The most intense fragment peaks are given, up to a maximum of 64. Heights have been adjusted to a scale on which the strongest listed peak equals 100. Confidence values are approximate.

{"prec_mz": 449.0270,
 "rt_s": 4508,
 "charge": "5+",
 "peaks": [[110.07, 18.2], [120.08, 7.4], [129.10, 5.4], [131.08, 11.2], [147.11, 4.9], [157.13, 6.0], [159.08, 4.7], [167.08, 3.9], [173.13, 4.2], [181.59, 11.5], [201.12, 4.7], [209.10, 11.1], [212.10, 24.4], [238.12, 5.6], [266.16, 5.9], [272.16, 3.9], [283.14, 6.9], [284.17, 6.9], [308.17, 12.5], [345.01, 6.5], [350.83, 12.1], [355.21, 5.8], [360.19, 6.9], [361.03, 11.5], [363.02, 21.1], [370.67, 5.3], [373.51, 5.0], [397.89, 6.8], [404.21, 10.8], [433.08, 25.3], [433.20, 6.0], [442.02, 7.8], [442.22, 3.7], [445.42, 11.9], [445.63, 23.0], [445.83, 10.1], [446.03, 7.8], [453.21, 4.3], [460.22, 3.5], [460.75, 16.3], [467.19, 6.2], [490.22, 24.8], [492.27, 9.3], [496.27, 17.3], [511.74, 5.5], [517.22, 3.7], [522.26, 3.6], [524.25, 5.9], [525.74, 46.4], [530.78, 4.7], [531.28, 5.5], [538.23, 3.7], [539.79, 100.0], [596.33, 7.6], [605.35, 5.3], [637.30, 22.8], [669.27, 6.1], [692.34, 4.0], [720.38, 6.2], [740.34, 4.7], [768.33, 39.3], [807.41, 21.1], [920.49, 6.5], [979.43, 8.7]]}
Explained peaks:
* 147.11 = y1
* 284.17 = y2
* 355.21 = y3
* 492.27 = y4
* 605.35 = y5
* 720.38 = y6
* 807.41 = y7
* 404.21 = y7++
* 920.49 = y8
* 460.75 = y8++
* 496.27 = y9++
* 539.79 = y10++
* 360.19 = y10+++
* 596.33 = y11++
* 397.89 = y11+++
* 308.17 = b3
* 522.26 = b5
* 637.30 = b6
* 768.33 = b7
* 433.20 = b8++
* 979.43 = b9
* 490.22 = b9++
* 525.74 = b10++
* 129.10 = y1-H2O
* 266.16 = y2-H2O
* 530.78 = y10-H2O++
* 517.22 = b10-NH3++
* 740.34 = a7
* 445.42 = prec-H2O^5
* 445.63 = prec-NH3^5
* 131.08 = internal SA-CO
* 159.08 = internal SA
* 173.13 = internal LS-CO
* 201.12 = internal LS
* 209.10 = internal AH
* 212.10 = internal PN
* 272.16 = internal ALS
* 283.14 = internal PNA
* 453.21 = internal SDLH
* 467.19 = internal HVDD
* 110.07 = immonium H
* 445.83 = prec-NH3^5 isotope
* 446.03 = prec-NH3^5 2nd isotope
* 531.28 = y10-H2O++ isotope
ID: VAHVDDMPNALSALSDLHAHK
Certainty: 99%
Alternative assignments: none found
Elemental formula: C96H153N29O31S | Calculated monoisotopic mass: 2240.1008 Da | Precursor mass error: -1.0 ppm | Share of listed intensity explained: 78% | Source protein: Hemoglobin subunit alpha (HBA1, P69905) | Residues: 71-91 | Observed mass: 2240.099 Da | Cleavage: one end was not made by the enzyme

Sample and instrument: The sample originates from Homo sapiens. Proteolysis was carried out with trypsin. MS/MS on Orbitrap Eclipse, fragmentation by HCD.